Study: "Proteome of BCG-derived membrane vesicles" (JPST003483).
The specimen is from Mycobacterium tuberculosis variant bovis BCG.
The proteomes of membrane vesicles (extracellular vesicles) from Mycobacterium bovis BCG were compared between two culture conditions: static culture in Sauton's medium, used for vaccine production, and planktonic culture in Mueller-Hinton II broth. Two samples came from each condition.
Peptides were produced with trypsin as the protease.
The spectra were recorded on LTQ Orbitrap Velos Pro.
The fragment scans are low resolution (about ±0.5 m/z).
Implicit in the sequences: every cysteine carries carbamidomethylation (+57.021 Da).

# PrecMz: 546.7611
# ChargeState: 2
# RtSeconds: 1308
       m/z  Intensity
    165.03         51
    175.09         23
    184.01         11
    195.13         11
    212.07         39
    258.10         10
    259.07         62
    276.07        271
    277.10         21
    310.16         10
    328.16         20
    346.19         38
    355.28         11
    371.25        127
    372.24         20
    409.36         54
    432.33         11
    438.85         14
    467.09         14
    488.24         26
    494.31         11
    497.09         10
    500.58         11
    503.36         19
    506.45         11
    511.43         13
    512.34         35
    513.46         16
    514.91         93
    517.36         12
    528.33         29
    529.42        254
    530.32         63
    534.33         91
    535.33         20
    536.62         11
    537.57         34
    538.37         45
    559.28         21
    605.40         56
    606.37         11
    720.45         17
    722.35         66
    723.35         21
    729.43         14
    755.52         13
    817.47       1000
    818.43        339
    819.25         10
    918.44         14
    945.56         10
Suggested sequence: M[Oxidation]QPDAYPVR 99%
Modified residues: oxidation on M1
Share of listed intensity explained: 69%
Bond coverage: 5 of 8
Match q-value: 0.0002
Stretches of unproven order: M1-Q2, P3-D4, P7-V8
Assigned peaks:
ion	m/z
y1 +R	175.09
y3 +PV	371.25
y4 +Y	534.33
y5 +A	605.40
y7 +PD	817.47
y7++	409.36
b2 +M[Oxidation]Q	276.07
b4 +PD	488.24
b5 +A	559.28
b6 +Y	722.35
b2-NH3	259.07
y3 iso1	372.24
y4 iso1	535.33
y5 iso1	606.37
b6 iso1	723.35
y7 iso1	818.43